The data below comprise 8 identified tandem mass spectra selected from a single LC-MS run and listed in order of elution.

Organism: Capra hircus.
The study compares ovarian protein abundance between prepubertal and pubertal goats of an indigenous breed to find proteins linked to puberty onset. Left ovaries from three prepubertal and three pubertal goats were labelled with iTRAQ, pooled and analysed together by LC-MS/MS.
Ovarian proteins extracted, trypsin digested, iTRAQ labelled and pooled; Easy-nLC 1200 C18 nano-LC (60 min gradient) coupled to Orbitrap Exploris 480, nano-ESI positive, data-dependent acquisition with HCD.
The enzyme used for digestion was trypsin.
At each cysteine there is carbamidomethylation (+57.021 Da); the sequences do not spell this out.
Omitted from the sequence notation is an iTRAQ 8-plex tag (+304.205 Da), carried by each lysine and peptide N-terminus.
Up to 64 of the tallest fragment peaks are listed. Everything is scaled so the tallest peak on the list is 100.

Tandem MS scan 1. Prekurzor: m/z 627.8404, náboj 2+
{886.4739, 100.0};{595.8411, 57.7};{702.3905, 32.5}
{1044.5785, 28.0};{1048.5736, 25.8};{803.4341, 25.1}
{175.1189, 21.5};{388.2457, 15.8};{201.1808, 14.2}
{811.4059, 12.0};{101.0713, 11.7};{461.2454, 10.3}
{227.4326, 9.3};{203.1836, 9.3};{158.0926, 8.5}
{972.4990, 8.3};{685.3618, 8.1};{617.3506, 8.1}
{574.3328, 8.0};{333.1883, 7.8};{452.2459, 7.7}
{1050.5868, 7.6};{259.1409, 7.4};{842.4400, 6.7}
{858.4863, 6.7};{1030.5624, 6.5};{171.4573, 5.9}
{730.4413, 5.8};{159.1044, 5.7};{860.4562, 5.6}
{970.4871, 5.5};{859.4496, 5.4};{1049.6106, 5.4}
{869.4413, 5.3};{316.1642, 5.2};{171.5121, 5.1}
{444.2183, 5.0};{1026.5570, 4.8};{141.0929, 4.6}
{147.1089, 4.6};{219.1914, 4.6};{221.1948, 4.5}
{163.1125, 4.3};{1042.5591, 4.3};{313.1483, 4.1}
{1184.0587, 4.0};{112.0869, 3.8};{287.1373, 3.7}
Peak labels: precursor-CH4SO²⁺ (595.84), y6 (702.39), y7 (803.43), y1 (175.12), Q immonium (101.07), y4 (461.25), y1-NH3 (158.09), y6-NH3 (685.36), y5 (574.33), y3 (333.19), b1 (452.25), y2-NH3 (259.14), b4-CH4SO (730.44), y3-NH3 (316.16), y4-NH3 (444.22), R-NH3 immonium (112.09), int QGT (287.14)
Peptide call: M(ox)TQLQGTR
Confidence in the match: 0.99
Theoretical neutral mass: 1253.6705 Da
Mass error: -3.4 ppm
Matched intensity: 40%
Observed mass: 1253.666 Da

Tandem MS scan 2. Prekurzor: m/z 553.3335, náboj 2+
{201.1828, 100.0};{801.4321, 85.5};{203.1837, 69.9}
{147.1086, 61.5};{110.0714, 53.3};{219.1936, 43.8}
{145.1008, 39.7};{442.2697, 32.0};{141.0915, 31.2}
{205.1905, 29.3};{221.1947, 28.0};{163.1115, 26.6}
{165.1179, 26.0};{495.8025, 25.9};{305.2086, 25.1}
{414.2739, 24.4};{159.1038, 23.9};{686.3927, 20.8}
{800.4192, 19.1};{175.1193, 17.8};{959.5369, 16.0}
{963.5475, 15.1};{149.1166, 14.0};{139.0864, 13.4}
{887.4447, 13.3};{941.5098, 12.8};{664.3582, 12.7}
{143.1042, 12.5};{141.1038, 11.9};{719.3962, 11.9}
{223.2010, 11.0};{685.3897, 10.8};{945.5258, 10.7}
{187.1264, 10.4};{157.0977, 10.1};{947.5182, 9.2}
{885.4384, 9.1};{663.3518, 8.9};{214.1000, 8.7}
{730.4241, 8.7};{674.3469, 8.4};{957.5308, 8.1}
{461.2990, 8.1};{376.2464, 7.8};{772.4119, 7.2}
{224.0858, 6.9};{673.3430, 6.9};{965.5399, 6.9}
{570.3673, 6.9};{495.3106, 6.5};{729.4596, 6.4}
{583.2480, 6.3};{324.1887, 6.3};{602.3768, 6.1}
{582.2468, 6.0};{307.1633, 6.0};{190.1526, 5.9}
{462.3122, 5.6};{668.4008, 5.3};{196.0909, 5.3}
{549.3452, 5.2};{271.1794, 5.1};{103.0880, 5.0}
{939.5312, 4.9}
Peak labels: b6-NH3 (801.43), y1 (175.12), b5 (719.40), y7 (730.42), b1 (376.25), y2-NH3 (271.18)
Peptide call: AQSAGVIR
Confidence in the match: 0.85
Theoretical neutral mass: 1104.6558 Da
Mass error: -3.0 ppm
Matched intensity: 12%
Observed mass: 1104.652 Da

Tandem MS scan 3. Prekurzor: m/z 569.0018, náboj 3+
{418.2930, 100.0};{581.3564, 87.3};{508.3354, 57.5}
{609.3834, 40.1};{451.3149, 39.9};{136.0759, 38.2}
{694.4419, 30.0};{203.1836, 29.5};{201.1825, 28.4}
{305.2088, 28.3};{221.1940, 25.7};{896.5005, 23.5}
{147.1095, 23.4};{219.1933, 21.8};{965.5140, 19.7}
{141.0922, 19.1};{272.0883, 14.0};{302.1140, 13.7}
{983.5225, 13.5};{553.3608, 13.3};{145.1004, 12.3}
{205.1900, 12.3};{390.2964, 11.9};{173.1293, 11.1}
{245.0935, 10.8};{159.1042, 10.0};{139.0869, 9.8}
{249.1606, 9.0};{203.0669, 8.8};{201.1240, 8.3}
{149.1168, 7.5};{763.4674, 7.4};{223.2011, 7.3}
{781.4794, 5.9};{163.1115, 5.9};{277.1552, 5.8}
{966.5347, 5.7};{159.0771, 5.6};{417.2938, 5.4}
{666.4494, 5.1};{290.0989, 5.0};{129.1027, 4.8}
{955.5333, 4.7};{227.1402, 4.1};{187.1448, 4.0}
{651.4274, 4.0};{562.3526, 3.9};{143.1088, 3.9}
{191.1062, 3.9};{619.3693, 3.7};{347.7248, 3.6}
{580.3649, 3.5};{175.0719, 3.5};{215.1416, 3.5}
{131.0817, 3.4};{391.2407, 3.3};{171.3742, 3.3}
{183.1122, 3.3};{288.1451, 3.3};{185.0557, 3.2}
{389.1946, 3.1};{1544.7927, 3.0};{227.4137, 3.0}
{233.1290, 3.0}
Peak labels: b1 (418.29), b2 (581.36), y2 (508.34), y3 (609.38), y1 (451.31), Y immonium (136.08), b3 (694.44), intact tag (305.21), b5 (896.50), b6-H2O (965.51), int SDS-H2O (272.09), b6 (983.52), a2 (553.36), a1 (390.30), int LS-CO (173.13), int YL-CO (249.16), int SD (203.07), int LS (201.12), b4-H2O (763.47), b4 (781.48), int YL (277.16), int TG (159.08), a3 (666.45), int SDS (290.10), a6 (955.53), int SD-CO (175.07), int TG-CO (131.08), int LS-H2O (183.11), int SD-H2O (185.06)
Peptide call: IYLSDSLTGK
Confidence in the match: 0.99
Theoretical neutral mass: 1703.9919 Da
Mass error: -4.9 ppm
Matched intensity: 66%
Observed mass: 1703.984 Da

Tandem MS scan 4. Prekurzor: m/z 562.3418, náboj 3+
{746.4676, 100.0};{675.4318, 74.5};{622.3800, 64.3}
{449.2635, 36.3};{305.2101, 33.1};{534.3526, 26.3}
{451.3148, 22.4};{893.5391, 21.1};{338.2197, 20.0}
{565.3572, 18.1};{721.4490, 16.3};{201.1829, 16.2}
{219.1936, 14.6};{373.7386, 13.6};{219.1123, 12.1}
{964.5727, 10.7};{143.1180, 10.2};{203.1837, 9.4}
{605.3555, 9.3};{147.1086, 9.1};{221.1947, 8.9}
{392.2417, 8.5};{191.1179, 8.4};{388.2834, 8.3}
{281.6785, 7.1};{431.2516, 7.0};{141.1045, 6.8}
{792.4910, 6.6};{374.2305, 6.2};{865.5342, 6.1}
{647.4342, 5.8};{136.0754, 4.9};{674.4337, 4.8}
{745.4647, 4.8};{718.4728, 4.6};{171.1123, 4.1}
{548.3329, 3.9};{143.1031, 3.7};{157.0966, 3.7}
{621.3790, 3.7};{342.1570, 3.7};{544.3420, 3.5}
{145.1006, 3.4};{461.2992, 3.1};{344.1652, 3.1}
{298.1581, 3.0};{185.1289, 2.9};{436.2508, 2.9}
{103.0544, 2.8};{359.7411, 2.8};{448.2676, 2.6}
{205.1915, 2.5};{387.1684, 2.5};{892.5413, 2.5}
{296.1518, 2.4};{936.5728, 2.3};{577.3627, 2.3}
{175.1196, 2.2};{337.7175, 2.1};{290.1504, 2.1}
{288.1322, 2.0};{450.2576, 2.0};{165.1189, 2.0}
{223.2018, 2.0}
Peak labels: b5 (746.47), b4 (675.43), y3 (622.38), b2 (449.26), intact tag (305.21), a3 (534.35), y1 (451.31), b6 (893.54), y2 (565.36), y4 (721.45), int AF (219.11), b7 (964.57), int GI-CO (143.12), y3-NH3 (605.36), b1 (392.24), int AF-CO (191.12), b2-H2O (431.25), y5 (792.49), a4 (647.43), a5 (718.47), int GI (171.11), y2-NH3 (548.33), int VG (157.10), b3-H2O (544.34), int LA (185.13), a7 (936.57), int AFA (290.15)
Peptide call: SGILAFAVGNK
Confidence in the match: 0.99
Theoretical neutral mass: 1684.0133 Da
Mass error: -5.8 ppm
Matched intensity: 72%
Observed mass: 1684.004 Da

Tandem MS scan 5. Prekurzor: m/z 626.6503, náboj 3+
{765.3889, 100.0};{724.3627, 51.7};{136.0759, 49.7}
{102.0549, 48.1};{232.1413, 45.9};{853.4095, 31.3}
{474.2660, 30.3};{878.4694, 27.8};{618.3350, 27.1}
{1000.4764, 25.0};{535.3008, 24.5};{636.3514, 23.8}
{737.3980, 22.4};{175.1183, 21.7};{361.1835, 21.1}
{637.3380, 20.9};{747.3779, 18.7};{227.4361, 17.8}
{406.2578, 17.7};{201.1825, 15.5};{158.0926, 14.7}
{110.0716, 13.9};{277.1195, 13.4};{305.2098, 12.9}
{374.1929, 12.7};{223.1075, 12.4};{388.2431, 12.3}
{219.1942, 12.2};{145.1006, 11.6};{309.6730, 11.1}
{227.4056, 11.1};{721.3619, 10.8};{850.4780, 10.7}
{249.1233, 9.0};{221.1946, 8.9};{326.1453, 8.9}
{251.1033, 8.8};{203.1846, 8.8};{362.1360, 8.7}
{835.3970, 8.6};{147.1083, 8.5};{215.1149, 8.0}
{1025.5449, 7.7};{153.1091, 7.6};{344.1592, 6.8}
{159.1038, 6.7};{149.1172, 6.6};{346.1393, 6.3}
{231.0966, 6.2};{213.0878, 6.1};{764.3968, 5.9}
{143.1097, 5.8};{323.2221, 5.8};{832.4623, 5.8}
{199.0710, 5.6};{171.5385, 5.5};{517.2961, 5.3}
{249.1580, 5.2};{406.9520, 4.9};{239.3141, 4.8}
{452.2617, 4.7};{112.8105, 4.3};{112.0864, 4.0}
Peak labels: b4 (765.39), y6 (724.36), Y immonium (136.08), E immonium (102.05), y2 (232.14), y7 (853.41), y4 (474.27), b5 (878.47), b3-H2O (618.34), y8 (1000.48), b2 (535.30), b3 (636.35), a4 (737.40), y1 (175.12), y3 (361.18), y5 (637.34), b4-H2O (747.38), b1 (406.26), y1-NH3 (158.09), int FE (277.12), intact tag (305.21), int SY-CO (223.11), a5 (850.48), int FE-CO (249.12), int SY (251.10), y7-H2O (835.40), y2-NH3 (215.11), b6 (1025.54), y3-NH3 (344.16), int ET (231.10), int ET-H2O (213.09), b2-H2O (517.30), R-NH3 immonium (112.09)
Peptide call: TETELFESYIEGR
Confidence in the match: 0.99
Theoretical neutral mass: 1876.9361 Da
Mass error: -3.8 ppm
Matched intensity: 74%
Observed mass: 1876.929 Da

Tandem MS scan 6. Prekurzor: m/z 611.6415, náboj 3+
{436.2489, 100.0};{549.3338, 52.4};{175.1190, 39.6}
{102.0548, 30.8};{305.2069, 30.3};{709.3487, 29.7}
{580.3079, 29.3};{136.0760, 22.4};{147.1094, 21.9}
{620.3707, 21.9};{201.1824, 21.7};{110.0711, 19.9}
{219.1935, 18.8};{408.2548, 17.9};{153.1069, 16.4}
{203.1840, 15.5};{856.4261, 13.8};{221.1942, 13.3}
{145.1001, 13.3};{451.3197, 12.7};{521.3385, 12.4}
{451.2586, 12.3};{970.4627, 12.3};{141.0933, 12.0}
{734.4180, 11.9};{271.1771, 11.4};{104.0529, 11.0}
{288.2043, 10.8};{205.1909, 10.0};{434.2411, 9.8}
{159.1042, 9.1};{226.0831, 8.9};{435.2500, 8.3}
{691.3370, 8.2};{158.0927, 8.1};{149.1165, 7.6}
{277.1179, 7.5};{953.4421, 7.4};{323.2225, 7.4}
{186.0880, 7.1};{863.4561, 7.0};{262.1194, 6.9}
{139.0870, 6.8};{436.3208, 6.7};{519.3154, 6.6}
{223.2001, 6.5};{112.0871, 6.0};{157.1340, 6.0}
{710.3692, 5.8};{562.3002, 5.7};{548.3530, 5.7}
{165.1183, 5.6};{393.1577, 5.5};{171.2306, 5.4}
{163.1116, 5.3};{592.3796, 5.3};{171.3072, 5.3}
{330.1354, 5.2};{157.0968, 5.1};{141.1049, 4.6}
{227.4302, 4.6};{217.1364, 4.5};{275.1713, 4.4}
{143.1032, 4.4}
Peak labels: b1 (436.25), b2 (549.33), y1 (175.12), E immonium (102.05), y5 (709.35), y4 (580.31), Y immonium (136.08), b3 (620.37), a1 (408.25), y6 (856.43), a2 (521.34), y3 (451.26), y7 (970.46), b4 (734.42), y2-NH3 (271.18), M immonium (104.05), y2 (288.20), y3-NH3 (434.24), y5-H2O (691.34), y1-NH3 (158.09), int FE (277.12), y7-NH3 (953.44), int AN (186.09), b5 (863.46), int NF (262.12), R-NH3 immonium (112.09), y4-H2O (562.30), a3 (592.38)
Peptide call: MLANENFEEYLR
Confidence in the match: 0.99
Theoretical neutral mass: 1831.9081 Da
Mass error: -3.0 ppm
Matched intensity: 60%
Observed mass: 1831.903 Da

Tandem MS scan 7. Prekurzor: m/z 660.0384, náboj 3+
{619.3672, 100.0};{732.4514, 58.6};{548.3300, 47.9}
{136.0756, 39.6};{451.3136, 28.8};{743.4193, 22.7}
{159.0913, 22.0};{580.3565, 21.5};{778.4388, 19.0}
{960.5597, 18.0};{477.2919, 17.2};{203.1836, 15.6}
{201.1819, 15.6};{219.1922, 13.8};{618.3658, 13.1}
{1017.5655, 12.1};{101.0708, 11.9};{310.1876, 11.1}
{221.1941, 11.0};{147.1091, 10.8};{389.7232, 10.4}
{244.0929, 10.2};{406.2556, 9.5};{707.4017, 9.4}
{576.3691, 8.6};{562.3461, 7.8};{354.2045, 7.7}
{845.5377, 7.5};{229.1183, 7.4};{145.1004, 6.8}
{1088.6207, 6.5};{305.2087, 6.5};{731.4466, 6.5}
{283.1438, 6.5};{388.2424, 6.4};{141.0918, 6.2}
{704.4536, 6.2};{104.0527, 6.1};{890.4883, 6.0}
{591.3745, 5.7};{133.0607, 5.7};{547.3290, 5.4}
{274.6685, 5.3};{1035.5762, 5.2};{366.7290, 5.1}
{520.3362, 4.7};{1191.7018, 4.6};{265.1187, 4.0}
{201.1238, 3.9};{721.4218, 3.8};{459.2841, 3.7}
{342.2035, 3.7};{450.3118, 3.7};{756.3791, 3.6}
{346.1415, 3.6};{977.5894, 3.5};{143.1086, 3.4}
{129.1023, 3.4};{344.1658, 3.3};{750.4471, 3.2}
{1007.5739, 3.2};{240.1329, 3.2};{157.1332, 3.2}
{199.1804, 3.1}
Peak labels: b4 (619.37), b5 (732.45), b3 (548.33), Y immonium (136.08), y1 (451.31), y3 (743.42), y2 (580.36), b7 (960.56), b2 (477.29), Q immonium (101.07), int DQ (244.09), b1 (406.26), y2-H2O (562.35), b6 (845.54), int LD (229.12), b8 (1088.62), intact tag (305.21), a5 (704.45), y4 (890.49), a4 (591.37), a3 (520.34), int LD-CO (201.12), b2-H2O (459.28)
Peptide call: TAAALLDQFYEK
Confidence in the match: 0.99
Theoretical neutral mass: 1977.1033 Da
Mass error: -5.0 ppm
Matched intensity: 60%
Observed mass: 1977.093 Da

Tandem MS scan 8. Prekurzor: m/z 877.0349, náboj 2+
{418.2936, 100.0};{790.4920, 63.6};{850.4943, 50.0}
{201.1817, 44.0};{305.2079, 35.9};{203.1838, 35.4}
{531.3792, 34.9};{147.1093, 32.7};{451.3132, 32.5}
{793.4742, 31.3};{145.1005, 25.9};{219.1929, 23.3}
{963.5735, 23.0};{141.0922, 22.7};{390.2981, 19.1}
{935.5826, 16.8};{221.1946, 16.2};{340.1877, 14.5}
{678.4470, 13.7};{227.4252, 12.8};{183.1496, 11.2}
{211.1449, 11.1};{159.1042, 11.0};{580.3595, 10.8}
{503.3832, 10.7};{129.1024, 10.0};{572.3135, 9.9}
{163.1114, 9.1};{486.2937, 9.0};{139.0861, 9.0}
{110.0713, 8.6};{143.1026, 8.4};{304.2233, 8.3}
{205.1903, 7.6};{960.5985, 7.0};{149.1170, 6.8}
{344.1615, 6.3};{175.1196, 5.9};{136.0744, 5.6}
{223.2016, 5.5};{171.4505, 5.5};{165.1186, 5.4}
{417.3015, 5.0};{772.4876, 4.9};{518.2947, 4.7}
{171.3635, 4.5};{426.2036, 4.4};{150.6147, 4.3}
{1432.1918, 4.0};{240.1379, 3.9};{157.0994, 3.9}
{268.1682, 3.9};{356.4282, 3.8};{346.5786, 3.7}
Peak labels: b1 (418.29), y4 (790.49), b5 (850.49), b2 (531.38), y1 (451.31), b4 (793.47), b6 (963.57), a1 (390.30), a6 (935.58), int PLE (340.19), b3 (678.45), int IP-CO (183.15), int IP (211.14), y2 (580.36), a2 (503.38), y6 (960.60), y4-H2O (772.49)
Peptide call: ILFDGIPLEK
Confidence in the match: 0.99
Theoretical neutral mass: 1752.0647 Da
Mass error: -5.4 ppm
Matched intensity: 52%
Observed mass: 1752.055 Da